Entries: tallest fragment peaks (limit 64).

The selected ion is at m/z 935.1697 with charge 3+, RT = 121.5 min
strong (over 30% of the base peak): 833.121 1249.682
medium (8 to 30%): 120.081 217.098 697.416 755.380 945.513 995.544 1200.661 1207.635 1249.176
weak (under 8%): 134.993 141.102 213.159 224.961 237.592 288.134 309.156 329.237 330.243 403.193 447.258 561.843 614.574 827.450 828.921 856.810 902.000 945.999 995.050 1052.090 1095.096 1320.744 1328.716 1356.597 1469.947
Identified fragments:
* 561.843 = y10^2
* 697.416 = y13^2 +ASL
* 902.000 = y16^2 +FFD
* 945.513 = y17^2 +S
* 995.050 = y18^2 +V
* 1095.096 = y20^2 +SL
* 1200.661 = y22^2 +PN
* 1249.176 = y23^2 +P
* 833.121 = y23^3
* 403.193 = b4
* 217.098 = b2-H2O
* 288.134 = b3-H2O
* 309.156 = int(PPN)
* 447.258 = int(LVSF)
* 120.081 = immonium F
* 995.544 = y18^2 M+1
* 1249.682 = y23^2 M+1
Proposed peptide: FSAPPNSLVSFFDASLPGTLPVLNRR as its M+1 isotope (very likely)
Modified residues: none; Formula: C129H200N34O36; Calculated monoisotopic mass: 2801.4864 Da; Explained intensity: 75%; Backbone bonds with an ion: 8 of 25; Source protein: Glutamyl-tRNA(Gln) amidotransferase subunit B, mitochondrial (GATB, O75879); Organism: Homo sapiens; Observed mass: 2802.487 Da (M+1 peak); Order not fixed by the main ion series: F1-A3, P5-N6, S7-L8, F11-D13, A14-L16, P17-R26

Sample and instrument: The sample was obtained from Homo sapiens. Sample conditions: strain: HEK293; material: cells; method: affinity purification LC-MS/MS, Q Exactive. The peptides result from digestion with trypsin. Ion dissociation was performed by HCD.